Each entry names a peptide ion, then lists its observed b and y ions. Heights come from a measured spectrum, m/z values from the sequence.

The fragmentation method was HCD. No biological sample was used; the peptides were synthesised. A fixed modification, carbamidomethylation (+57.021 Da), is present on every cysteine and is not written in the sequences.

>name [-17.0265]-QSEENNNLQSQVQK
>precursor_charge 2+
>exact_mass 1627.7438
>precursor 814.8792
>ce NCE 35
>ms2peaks
- [147.113, 56%] (y1)
- [199.071, 18%] (b2)
- [275.171, 59%] (y2)
- [328.114, 23%] (b3)
- [374.240, 54%] (y3)
- [457.157, 19%] (b4)
- [502.298, 25%] (y4)
- [571.199, 7%] (b5)
- [589.330, 100%] (y5)
- [685.242, 19%] (b6)
- [717.389, 51%] (y6)
- [799.285, 13%] (b7)
- [830.473, 36%] (y7)
- [912.369, 33%] (b8)
- [944.516, 28%] (y8)
- [1172.602, 9%] (y10)
$$$$

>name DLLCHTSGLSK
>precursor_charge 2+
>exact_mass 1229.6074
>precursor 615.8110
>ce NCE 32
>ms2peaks
- [147.113, 29%] (y1)
- [229.118, 100%] (b2)
- [234.145, 57%] (y2)
- [342.202, 27%] (b3)
- [347.229, 5%] (y3)
- [365.198, 13%] (y7++)
- [404.250, 12%] (y4)
- [445.213, 57%] (y8++)
- [491.282, 28%] (y5)
- [501.755, 71%] (y9++)
- [558.298, 27%] (y10++)
- [592.330, 55%] (y6)
- [639.292, 11%] (b5)
- [729.389, 78%] (y7)
- [740.340, 13%] (b6)
- [827.372, 5%] (b7)
- [884.393, 20%] (b8)
- [889.420, 90%] (y8)
- [997.477, 18%] (b9)
- [1002.504, 39%] (y9)
- [1084.509, 7%] (b10)
$$$$

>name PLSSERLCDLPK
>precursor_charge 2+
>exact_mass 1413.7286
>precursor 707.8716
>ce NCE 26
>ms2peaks
- [147.113, 8%] (y1)
- [211.144, 7%] (b2)
- [244.166, 86%] (y2)
- [298.176, 2%] (b3)
- [357.250, 64%] (y3)
- [451.250, 1%] (y7++)
- [472.277, 1%] (y4)
- [514.251, 2%] (b5)
- [529.750, 17%] (b9++)
- [586.292, 10%] (b10++)
- [602.803, 10%] (y10++)
- [634.819, 8%] (b11++)
- [659.345, 7%] (y11++)
- [901.492, 2%] (y7)
- [943.467, 4%] (b8)
- [1058.494, 100%] (b9)
- [1117.567, 2%] (y9)
- [1171.578, 90%] (b10)
- [1204.599, 14%] (y10)
- [1317.683, 2%] (y11)
$$$$

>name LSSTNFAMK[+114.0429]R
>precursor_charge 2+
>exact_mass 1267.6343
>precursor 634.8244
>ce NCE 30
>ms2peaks
- [175.119, 26%] (y1)
- [201.123, 24%] (b2)
- [417.257, 16%] (y2)
- [534.766, 12%] (y8++)
- [548.297, 25%] (y3)
- [578.282, 26%] (y9++)
- [619.334, 100%] (y4)
- [766.403, 67%] (y5)
- [880.446, 66%] (y6)
- [981.493, 24%] (y7)
- [1068.526, 39%] (y8)
- [1155.557, 21%] (y9)
$$$$

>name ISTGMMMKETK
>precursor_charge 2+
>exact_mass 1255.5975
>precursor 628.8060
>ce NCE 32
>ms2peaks
- [147.113, 25%] (y1)
- [201.123, 47%] (b2)
- [248.160, 61%] (y2)
- [359.193, 21%] (b4)
- [377.203, 16%] (y3)
- [384.193, 4%] (y6++)
- [449.713, 8%] (y7++)
- [478.224, 30%] (y8++)
- [490.233, 5%] (b5)
- [505.298, 33%] (y4)
- [528.748, 84%] (y9++)
- [572.264, 100%] (y10++)
- [621.273, 8%] (b6)
- [636.339, 40%] (y5)
- [752.314, 14%] (b7)
- [767.379, 66%] (y6)
- [880.409, 5%] (b8)
- [898.419, 27%] (y7)
- [955.441, 76%] (y8)
- [1009.452, 15%] (b9)
- [1056.489, 83%] (y9)
- [1110.499, 4%] (b10)
- [1143.521, 69%] (y10)
$$$$

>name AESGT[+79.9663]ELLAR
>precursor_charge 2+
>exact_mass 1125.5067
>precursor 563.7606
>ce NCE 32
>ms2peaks
- [175.119, 34%] (y1)
- [201.087, 100%] (b2)
- [246.156, 45%] (y2)
- [288.119, 9%] (b3)
- [359.240, 61%] (y3)
- [463.721, 11%] (y8++)
- [472.324, 69%] (y4)
- [601.367, 52%] (y5)
- [839.402, 13%] (y7)
- [926.434, 69%] (y8)
$$$$

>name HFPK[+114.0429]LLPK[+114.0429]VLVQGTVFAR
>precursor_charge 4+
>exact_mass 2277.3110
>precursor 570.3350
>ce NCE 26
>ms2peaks
- [175.119, 2%] (y1)
- [246.156, 3%] (y2)
- [246.650, 2%] (y4++)
- [285.135, 13%] (b2)
- [312.666, 2%] (b4++)
- [369.208, 8%] (b5++)
- [389.714, 3%] (y7++)
- [393.224, 17%] (y3)
- [425.750, 36%] (b6++)
- [492.293, 10%] (y4)
- [500.973, 2%] (b11+++)
- [543.659, 4%] (b12+++)
- [593.341, 8%] (y5)
- [595.346, 3%] (b8++)
- [596.349, 2%] (b14+++)
- [624.325, 8%] (b4)
- [644.880, 7%] (b9++)
- [650.362, 39%] (y6)
- [665.402, 1%] (y16+++)
- [666.393, 2%] (y11++)
- [701.422, 19%] (b10++)
- [714.920, 100%] (y12++)
- [737.409, 11%] (b5)
- [750.956, 12%] (b11++)
- [771.462, 7%] (y13++)
- [778.421, 18%] (y7)
- [814.985, 2%] (b12++)
- [843.496, 2%] (b13++)
- [850.493, 14%] (b6)
- [877.489, 3%] (y8)
- [990.573, 2%] (y9)
- [1089.641, 1%] (y10)
$$$$

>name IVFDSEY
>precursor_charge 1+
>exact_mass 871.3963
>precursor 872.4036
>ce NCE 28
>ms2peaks
- [182.081, 13%] (y1)
- [213.160, 100%] (b2)
- [311.124, 9%] (y2)
- [360.228, 12%] (b3)
- [398.156, 16%] (y3)
- [475.255, 22%] (b4)
- [513.183, 8%] (y4)
- [562.287, 16%] (b5)
- [660.251, 23%] (y5)
- [691.330, 15%] (b6)
- [759.320, 9%] (y6)
$$$$

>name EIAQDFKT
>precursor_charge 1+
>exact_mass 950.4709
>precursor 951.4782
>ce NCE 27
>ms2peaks
- [243.134, 30%] (b2)
- [248.160, 41%] (y2)
- [314.171, 27%] (b3)
- [395.229, 66%] (y3)
- [442.230, 24%] (b4)
- [510.256, 69%] (y4)
- [557.257, 100%] (b5)
- [638.314, 47%] (y5)
- [704.325, 65%] (b6)
- [709.352, 98%] (y6)
- [822.436, 15%] (y7)
- [832.420, 39%] (b7)
$$$$

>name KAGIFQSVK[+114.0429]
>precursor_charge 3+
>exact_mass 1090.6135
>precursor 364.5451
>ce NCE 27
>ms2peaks
- [180.616, 1%] (y2++)
- [200.139, 3%] (b2)
- [257.161, 4%] (b3)
- [259.160, 2%] (b5++)
- [261.156, 100%] (y1)
- [323.190, 2%] (b6++)
- [360.224, 21%] (y2)
- [370.245, 72%] (b4)
- [447.256, 10%] (y3)
- [517.313, 41%] (b5)
- [645.372, 9%] (b6)
- [732.404, 7%] (b7)
- [831.472, 3%] (b8)
$$$$